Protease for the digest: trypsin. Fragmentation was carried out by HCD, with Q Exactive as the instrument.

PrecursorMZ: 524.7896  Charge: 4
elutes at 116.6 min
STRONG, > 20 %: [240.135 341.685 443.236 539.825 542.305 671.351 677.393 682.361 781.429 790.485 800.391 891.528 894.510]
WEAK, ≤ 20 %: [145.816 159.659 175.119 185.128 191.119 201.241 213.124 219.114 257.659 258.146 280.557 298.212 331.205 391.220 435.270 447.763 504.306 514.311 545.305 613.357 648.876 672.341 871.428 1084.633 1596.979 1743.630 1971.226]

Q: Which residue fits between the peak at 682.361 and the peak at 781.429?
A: The separation is 99.068, consistent with valine (V) at residue mass 99.068.

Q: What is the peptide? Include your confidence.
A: TRQGVEEAFALLVHEIQR
How sure: 0.99

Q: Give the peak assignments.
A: 175.119 = y1; 545.305 = y4; 682.361 = y5; 341.685 = y5²⁺; 781.429 = y6; 391.220 = y6²⁺; 894.510 = y7; 447.763 = y7²⁺; 504.306 = y8²⁺; 539.825 = y9²⁺; 613.357 = y10²⁺; 648.876 = y11²⁺; 443.236 = b4; 542.305 = b5; 671.351 = b6; 800.391 = b7; 871.428 = b8; 514.311 = a5; 185.128 = int(AL); 191.119 = int(AF-CO); 219.114 = int(AF); 298.212 = int(ALL)